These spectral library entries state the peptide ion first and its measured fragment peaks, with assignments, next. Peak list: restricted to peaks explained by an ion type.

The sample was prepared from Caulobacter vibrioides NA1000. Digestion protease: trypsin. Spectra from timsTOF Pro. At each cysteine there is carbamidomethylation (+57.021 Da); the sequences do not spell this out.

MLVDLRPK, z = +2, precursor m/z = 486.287
244.168: 7 "y2"; 412.259: 4 "y7-NH3^2+"; 513.350: 76 "y4"; 572.303: 5 "b5"; 628.377: 73 "y5"; 727.443: 100 "y6"; 728.414: 3 "b6"; 840.529: 28 "y7"
Probability correct: 0.99

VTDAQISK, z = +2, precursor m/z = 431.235
217.079: 4 "internal-TD"; 234.142: 8 "y2"; 298.137: 2 "b3-H2O"; 315.126: 17 "internal-DAQ"; 329.216: 3 "y3-H2O"; 347.226: 15 "y3"; 400.216: 6 "internal-AQIS"; 416.177: 20 "internal-TDAQ"; 428.212: 8 "internal-DAQI"; 457.268: 4 "y4-H2O";
475.285: 8 "y4"; 515.242: 6 "b5"; 529.293: 3 "y5-NH3"; 546.323: 44 "y5"; 628.333: 2 "b6"; 643.338: 3 "y6-H2O"; 661.351: 98 "y6"; 744.395: 8 "y7-H2O"; 745.368: 5 "y7-NH3"; 762.396: 100 "y7"
Probability correct: 0.99